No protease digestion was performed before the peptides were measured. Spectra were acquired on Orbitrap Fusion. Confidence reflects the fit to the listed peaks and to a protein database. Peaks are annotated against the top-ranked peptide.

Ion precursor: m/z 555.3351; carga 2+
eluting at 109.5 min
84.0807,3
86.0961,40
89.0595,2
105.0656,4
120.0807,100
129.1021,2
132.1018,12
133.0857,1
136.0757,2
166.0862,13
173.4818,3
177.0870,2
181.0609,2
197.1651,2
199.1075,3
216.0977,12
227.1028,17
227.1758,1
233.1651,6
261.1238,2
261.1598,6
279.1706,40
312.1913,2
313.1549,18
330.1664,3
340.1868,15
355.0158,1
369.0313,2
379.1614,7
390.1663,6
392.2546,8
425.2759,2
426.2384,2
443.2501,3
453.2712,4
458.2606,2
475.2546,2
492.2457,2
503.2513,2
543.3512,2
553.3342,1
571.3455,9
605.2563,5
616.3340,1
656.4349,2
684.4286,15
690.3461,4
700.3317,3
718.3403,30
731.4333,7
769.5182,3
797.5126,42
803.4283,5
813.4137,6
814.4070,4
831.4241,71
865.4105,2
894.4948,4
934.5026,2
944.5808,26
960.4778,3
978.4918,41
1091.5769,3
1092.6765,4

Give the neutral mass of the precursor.
Taking the proton mass 1.00728 off the m/z and then multiplying by 2 gives 1108.656 Da.

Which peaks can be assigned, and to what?
m/z 166.0862: y1 +F
m/z 313.1549: y2 +F
m/z 426.2384: y3 +I
m/z 458.2606: b4
m/z 571.3455: b5 +I
m/z 684.4286: b6 +I
m/z 797.5126: b7 +I
m/z 944.5808: b8 +F
m/z 553.3342: b5-H2O
m/z 543.3512: a5
m/z 656.4349: a6
m/z 769.5182: a7
m/z 227.1758: II internal
m/z 233.1651: IF-CO internal
m/z 261.1598: IF internal
m/z 330.1664: ITD internal
m/z 443.2501: ITDI internal
m/z 84.0807: imm. K-NH3
m/z 86.0961: imm. L/I
m/z 120.0807: imm. F

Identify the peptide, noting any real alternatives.
KITDIIIFF [0.99]
Likely also present: SQYPEIIFL (2+, m/z 555.30): y1 132.1018, b2 216.0977, y2 279.1706, b3 379.1614, y3 392.2546, b5 605.2563, b6 718.3403, y6 731.4333, b7 831.4241, y7 894.4948, b8 978.4918